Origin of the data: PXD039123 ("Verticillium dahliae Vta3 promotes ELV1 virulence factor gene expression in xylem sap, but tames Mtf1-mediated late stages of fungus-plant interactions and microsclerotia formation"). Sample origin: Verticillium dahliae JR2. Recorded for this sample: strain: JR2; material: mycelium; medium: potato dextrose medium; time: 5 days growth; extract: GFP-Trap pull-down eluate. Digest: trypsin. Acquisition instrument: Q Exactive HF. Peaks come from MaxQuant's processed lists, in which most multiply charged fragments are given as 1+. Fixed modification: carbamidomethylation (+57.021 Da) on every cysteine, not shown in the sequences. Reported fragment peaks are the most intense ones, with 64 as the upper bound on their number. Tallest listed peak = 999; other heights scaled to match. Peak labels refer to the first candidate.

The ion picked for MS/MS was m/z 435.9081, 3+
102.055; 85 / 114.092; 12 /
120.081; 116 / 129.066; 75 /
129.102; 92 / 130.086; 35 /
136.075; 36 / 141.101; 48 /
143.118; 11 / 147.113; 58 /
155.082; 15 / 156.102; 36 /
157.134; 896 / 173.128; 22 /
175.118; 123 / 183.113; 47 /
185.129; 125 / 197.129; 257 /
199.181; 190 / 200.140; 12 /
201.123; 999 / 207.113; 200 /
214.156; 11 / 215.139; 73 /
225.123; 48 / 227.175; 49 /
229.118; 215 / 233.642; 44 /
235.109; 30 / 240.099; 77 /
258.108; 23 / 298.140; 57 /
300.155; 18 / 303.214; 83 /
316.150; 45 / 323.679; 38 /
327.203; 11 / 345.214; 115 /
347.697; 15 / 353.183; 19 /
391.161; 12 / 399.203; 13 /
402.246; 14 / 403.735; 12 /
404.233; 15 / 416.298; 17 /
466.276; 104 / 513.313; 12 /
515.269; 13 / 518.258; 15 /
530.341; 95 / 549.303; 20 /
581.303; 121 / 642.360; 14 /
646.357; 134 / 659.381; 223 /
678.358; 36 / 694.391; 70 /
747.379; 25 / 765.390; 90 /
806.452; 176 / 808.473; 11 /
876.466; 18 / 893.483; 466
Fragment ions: 147.113 (y1); 303.214 (y2); 416.298 (y3); 530.341 (y4); 659.381 (y5); 806.452 (y6); 893.483 (y7); 185.129 (b2); 300.155 (b3); 129.102 (y1-H2O); 130.086 (y1-NH3); 200.140 (y3-NH3++); 513.313 (y4-NH3); 642.360 (y5-NH3); 157.134 (a2); 298.140 (internal DIS-H2O); 316.150 (internal DIS); 391.161 (internal FEN); 102.055 (imm(E)); 120.081 (imm(F))
First choice: AIDISFENIRK 0.99
Modified residues: none; Formula: C58H96N16O18; Calculated monoisotopic mass: 1304.7089 Da; Precursor mass error: -4.9 ppm; Intensity explained: 43%; Bonds covered: 9 of 10; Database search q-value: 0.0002; Stretches of unproven order: A1-I2